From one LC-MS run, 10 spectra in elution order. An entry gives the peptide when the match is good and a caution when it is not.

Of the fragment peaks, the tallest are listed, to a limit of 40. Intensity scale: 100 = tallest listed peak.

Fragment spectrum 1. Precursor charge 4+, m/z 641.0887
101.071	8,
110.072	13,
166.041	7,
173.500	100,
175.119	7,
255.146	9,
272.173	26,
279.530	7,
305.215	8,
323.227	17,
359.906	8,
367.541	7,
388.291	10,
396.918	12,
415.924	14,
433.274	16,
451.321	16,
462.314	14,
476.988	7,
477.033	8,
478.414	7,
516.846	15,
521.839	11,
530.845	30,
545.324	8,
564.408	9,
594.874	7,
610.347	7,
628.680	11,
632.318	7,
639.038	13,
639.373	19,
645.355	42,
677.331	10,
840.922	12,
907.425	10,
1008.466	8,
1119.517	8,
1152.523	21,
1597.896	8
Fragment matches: y1 +R = 175.119, y2 +P = 272.173, y5 +FEE = 677.331, y7 +TE = 907.425, y8 +T = 1008.466, y10 +GS = 1152.523, b3^2 +(+304.21)-K(+304.21)VS = 462.314, b4^2 +H = 530.845, b5^2 +Q = 594.874, b5^3 = 396.918, b6^3 +G = 415.924, b12^3 = 628.680, y2-17 = 255.146, b4-18^2 = 521.839, Imm-Q = 101.071, Imm-H = 110.072, tag ion = 305.215
Candidates, best first:
* (+304.21)-K(+304.21)VSHQGYGSTTEFEEPR via the M+1 peak: 0.99
Intensity explained: 38%
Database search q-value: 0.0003
Species: Mus musculus
Residues the ladder does not order: K1-S3, G8-S9, T11-E12, F13-E15

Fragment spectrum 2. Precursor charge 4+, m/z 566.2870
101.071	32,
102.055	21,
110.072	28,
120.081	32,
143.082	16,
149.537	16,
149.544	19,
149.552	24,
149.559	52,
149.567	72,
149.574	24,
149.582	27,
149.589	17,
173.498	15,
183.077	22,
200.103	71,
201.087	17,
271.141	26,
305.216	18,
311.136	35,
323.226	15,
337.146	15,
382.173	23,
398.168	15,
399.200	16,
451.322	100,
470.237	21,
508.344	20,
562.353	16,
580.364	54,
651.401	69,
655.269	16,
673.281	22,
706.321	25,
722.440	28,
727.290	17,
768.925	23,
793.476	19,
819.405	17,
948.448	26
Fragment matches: y1 +K(+304.21) = 451.322, y2 +E = 580.364, y3 +A = 651.401, y4 +A = 722.440, y5 +A = 793.476, b6 = 673.281, y2-18 = 562.353, b4-18 = 398.168, b6-18 = 655.269, b7-17 = 727.290, a1 = 101.071, int(AQA) = 271.141, int(QAQA) = 399.200, Imm-E = 102.055, tag ion = 305.216
Candidates, best first:
* QSAEEQAQAQAQAQAAAEK(+304.21): 0.90
Intensity explained: 41%
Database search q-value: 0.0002
Species: Mus musculus
Residues the ladder does not order: Q1-Q6, A7-Q14

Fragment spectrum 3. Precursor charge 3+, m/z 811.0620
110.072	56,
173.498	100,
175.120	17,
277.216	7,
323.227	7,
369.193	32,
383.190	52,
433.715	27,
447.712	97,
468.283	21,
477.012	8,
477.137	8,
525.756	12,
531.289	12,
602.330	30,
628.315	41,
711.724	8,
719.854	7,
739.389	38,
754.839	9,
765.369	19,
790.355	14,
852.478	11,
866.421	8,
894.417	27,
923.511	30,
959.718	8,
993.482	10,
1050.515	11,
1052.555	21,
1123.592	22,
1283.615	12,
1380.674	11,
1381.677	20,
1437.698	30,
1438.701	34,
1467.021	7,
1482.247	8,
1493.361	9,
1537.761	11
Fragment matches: y1 +R = 175.120, y4 +QVE = 531.289, y5 +A = 602.330, y6 +H = 739.389, y7 +L = 852.478, y8 +A = 923.511, y9 +E = 1052.555, y10 +A = 1123.592, y11 +C(+57.02) = 1283.615, y12 +P = 1380.674, y13 +G = 1437.698, b1 +(+304.21)-Y = 468.283, b2 +C(+57.02) = 628.315, b3 +H = 765.369, b3^2 = 383.190, b4 +E = 894.417, b4^2 = 447.712, b5 +V = 993.482, b6 +G = 1050.515, b6^2 = 525.756, a4 = 866.421, Imm-H = 110.072, y12 iso1 = 1381.677, y13 iso1 = 1438.701
Candidates, best first:
* (+304.21)-YC(+57.02)HEVGPC(+57.02)AEALHAQVER via the M+1 peak: 0.99
Intensity explained: 70%
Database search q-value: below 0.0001
Species: Mus musculus
Residues the ladder does not order: Q15-E17

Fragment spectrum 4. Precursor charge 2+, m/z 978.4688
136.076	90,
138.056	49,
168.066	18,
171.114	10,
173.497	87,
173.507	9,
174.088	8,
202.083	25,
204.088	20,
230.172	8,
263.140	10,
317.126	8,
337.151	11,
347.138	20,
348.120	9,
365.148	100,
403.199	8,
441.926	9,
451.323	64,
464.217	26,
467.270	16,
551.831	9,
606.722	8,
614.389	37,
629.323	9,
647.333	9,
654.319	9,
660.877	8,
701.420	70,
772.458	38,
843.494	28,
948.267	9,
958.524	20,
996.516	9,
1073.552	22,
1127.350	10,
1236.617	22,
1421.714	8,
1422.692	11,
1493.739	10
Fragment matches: y1 +K(+304.21) = 451.323, y2 +Y = 614.389, y3 +S = 701.420, y4 +A = 772.458, y5 +A = 843.494, y6 +D = 958.524, y7 +D = 1073.552, y8 +Y = 1236.617, b2 +NS = 202.083, b3 +Y = 365.148, b4 +V = 464.217, b3-18 = 347.138, b3-17 = 348.120, a2 = 174.088, a3 = 337.151, int(VA) = 171.114, int(YV) = 263.140, Imm-Y = 136.076
Candidates, best first:
* NSYVAGQYDDAASYK(+304.21): 0.99
Intensity explained: 64%
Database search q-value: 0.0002
Species: Mus musculus
Residues the ladder does not order: N1-S2, A5-Q7

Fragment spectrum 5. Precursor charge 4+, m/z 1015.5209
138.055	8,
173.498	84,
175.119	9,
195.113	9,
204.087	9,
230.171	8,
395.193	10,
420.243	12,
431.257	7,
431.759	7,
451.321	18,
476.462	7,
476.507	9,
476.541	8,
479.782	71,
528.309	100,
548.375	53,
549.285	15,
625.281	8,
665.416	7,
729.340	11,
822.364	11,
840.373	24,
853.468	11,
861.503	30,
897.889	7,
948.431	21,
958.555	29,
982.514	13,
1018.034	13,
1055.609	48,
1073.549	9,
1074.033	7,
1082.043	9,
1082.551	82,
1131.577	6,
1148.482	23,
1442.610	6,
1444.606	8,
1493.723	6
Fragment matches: y1 +K(+304.21) = 451.321, y2 +P = 548.375, y5 +PSE = 861.503, y5^2 = 431.257, y6 +P = 958.555, y6^2 = 479.782, y7 +P = 1055.609, y7^2 = 528.309, b1 +(+304.21)-D = 420.243, b2 +E = 549.285, b10^2 = 853.468, b12^2 +EE = 982.514, b13^2 +A = 1018.034, b14^2 +E = 1082.551, b14-18^2 = 1073.549, b14-17^2 = 1074.033, b22-17^2 = 1493.723, int(PP) = 195.113, int(AEPP) = 395.193, int(PPAEET) = 625.281, y5^2 iso1 = 431.759
Candidates, best first:
* (+304.21)-DEPAEQGELK(+304.21)EEAEPPAEETSQPPPSEPK(+304.21) via the M+1 peak: 0.90
Intensity explained: 67%
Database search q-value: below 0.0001
Species: Mus musculus
Residues the ladder does not order: P3-K10, P15-Q22, P25-E27

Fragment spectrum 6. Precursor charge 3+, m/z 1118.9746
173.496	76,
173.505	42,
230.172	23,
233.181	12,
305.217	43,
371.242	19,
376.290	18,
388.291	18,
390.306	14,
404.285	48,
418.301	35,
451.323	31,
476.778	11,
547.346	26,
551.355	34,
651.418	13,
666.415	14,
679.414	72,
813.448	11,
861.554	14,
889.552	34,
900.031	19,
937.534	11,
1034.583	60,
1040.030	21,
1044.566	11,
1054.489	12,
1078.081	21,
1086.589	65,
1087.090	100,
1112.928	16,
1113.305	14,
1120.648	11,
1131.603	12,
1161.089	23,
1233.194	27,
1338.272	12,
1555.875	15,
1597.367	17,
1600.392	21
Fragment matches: y1 +K(+304.21) = 451.323, y3 +TN = 666.415, y6 +SYQ = 1044.566, y7 +S = 1131.603, y11 = 1555.875, y16^2 = 1233.194, y18^2 +PL = 1338.272, b1 +(+304.21)-V = 404.285, b2 +F = 551.355, b3 +Q = 679.414, b5 +PL = 889.552, b10^2 = 900.031, a1 = 376.290, a3 = 651.418, a5 = 861.554, tag ion = 305.217
Candidates, best first:
* (+304.21)-VFQPLPHENK(+304.21)PLTLSSYQTNK(+304.21) via the M+1 peak: 0.90
Intensity explained: 38%
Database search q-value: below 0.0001
Species: Mus musculus
Residues the ladder does not order: P4-L5, P6-K10, P11-L14, S16-Q18, T19-N20

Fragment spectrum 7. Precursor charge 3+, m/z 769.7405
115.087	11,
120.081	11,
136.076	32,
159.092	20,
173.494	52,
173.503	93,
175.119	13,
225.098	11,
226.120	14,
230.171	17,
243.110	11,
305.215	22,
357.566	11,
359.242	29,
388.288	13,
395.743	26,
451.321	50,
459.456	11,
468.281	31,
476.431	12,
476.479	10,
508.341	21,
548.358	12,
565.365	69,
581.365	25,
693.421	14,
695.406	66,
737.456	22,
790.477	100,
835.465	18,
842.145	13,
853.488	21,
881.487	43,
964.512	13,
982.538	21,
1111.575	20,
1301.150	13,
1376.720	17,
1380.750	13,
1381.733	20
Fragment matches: y1 +K(+304.21) = 451.321, y2 +G = 508.341, y3 +G = 565.365, y4 +Q = 693.421, y5 +P = 790.477, y5^2 = 395.743, b1 +(+304.21)-Y = 468.281, b2 +I = 581.365, b3 +N = 695.406, b4 +W = 881.487, b5 +T = 982.538, b6 +E = 1111.575, b5-18 = 964.512, a4 = 853.488, int(PQ) = 226.120, int(QN) = 243.110, Imm-Y = 136.076, Imm-W = 159.092, tag ion = 305.215
Candidates, best first:
* (+304.21)-YINWTEQNYPQGGK(+304.21) via the M+1 peak: 0.98
Intensity explained: 60%
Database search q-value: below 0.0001
Species: Mus musculus
Residues the ladder does not order: Q7-Y9

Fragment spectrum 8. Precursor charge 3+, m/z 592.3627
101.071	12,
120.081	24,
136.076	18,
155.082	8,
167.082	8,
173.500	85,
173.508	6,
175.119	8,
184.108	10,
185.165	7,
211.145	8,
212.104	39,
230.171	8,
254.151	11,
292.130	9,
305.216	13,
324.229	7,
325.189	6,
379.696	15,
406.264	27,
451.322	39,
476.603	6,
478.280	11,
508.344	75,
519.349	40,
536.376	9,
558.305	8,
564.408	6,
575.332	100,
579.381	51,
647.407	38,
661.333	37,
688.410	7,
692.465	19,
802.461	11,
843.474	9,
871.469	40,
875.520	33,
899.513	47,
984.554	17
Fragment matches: y1 +K(+304.21) = 451.322, y2 +G = 508.344, y3 +A = 579.381, y4 +L = 692.465, b2 +YQ = 292.130, b6 = 661.333, b8 +PL = 871.469, b9 +I = 984.554, a8 = 843.474, int(LPL) = 324.229, Imm-Q = 101.071, Imm-Y = 136.076, tag ion = 305.216
Candidates, best first:
* YQQAGLPLIVLAGK(+304.21): 0.99
Intensity explained: 37%
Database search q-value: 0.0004
Species: Mus musculus
Residues the ladder does not order: Y1-Q2, Q3-L6, P7-L8

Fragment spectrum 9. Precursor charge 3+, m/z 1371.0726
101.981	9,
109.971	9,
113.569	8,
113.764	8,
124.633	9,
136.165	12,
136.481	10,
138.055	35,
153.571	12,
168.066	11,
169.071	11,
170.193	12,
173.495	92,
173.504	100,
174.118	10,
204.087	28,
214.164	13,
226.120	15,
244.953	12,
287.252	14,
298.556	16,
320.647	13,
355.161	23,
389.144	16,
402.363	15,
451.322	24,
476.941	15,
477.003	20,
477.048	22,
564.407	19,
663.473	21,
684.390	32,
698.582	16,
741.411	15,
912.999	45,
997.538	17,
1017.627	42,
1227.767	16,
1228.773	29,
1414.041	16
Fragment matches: y1 +K(+304.21) = 451.322, y2 +L = 564.407, y3 +V = 663.473, y6 +PQE = 1017.627, y8 +PL = 1227.767, b7^2 = 684.390, b9^2 +GG = 741.411, b12^2 +TLE = 912.999, int(PQE) = 355.161
Candidates, best first:
* (+304.21)-K(+304.21)DEGLTN(+0.98)GGTLEPAMPNTYGVEPLPQEVLK(+304.21): 0.80
* none of these: 0.20

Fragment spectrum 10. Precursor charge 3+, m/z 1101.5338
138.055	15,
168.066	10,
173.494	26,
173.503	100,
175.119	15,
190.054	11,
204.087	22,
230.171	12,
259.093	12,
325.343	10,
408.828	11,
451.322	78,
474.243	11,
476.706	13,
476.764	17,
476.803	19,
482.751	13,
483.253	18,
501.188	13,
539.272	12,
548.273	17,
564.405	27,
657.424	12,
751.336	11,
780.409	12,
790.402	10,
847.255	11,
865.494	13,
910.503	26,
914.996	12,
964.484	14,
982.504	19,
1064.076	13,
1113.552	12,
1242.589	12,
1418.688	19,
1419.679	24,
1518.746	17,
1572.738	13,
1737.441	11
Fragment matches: y1 +R = 175.119, y14 = 1418.688, b5 = 780.409, b7 +TT = 982.504, b8 +M = 1113.552, b9 +E = 1242.589, b7-18 = 964.484, y14 iso1 = 1419.679
Candidates, best first:
* (+304.21)-TASSETTMEEELGLVGGATADDTEAELIR via the M+2 peak: 0.60
* none of these: 0.40

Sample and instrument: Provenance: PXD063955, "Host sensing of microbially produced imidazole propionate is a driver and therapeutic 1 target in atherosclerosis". Origin (species): Mus musculus. Protein cleavage by trypsin. Run on Orbitrap Fusion, fragmented with HCD.